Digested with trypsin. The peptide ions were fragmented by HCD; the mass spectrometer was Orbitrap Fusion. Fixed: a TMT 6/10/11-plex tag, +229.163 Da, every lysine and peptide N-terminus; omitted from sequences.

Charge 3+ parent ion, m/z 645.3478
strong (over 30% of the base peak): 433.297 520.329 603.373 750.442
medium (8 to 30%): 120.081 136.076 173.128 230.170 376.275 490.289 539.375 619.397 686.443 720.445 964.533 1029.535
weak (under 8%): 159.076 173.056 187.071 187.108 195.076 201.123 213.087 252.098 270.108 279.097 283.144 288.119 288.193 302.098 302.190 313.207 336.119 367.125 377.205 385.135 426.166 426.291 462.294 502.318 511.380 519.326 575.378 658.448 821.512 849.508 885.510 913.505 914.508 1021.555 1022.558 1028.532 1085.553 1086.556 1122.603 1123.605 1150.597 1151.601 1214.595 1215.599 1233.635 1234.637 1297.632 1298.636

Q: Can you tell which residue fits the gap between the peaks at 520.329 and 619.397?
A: Observed difference: 99.068. Matching residue: valine (V). Residue mass: 99.068.

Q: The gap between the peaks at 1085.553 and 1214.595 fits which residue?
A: The gap amounts to 129.042; the matching residue is glutamate (E) at residue mass 129.043.

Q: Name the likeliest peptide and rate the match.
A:
1. M(ox)LLFYDGETVSGK	high, 99%

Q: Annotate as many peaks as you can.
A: y3 (520.329) | y2 (433.297) | b4 (750.442) | b3 (603.373) | y4 (619.397) | Y immonium (136.076) | whole tag (230.170) | b2 (490.289) | b3-CH4SO (539.375) | b4-CH4SO (686.443) | y1 (376.275) | b6-CH4SO (964.533) | y5 (720.445) | internal TV-CO (173.128) | F immonium (120.081) | b6 M+1 (1029.535) | b1 (377.205) | b6 (1028.532) | b5 M+1 (914.508) | b5 (913.505) | internal YD (279.097) | internal GET-H2O (270.108) | b2-CH4SO (426.291) | b7 M+1 (1086.556) | b7 (1085.553) | b7-CH4SO M+1 (1022.558) | b7-CH4SO (1021.555) | internal GE (187.071) | b5-CH4SO (849.508) | b8-CH4SO M+1 (1151.601) | internal YDG (336.119) | b8-CH4SO (1150.597) | internal FYD (426.166) | b8 M+1 (1215.599) | internal DGE (302.098) | b8 (1214.595) | a3 (575.378) | internal DG (173.056) | internal TV (201.123) | y3-H2O (502.318) | b9-H2O (1297.632) | internal GET (288.119) | a2 (462.294) | a5 (885.510) | internal GE-CO (159.076) | internal VS (187.108)

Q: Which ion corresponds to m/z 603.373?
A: The annotation at m/z 603.373 is b3, which stands for the first 3 residues (MLL), charge 1+.

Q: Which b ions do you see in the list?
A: b1, b2, b3, b4, b5, b6, b7 and b8.

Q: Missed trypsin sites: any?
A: No, none.

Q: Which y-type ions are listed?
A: y1, y2, y3, y4 and y5.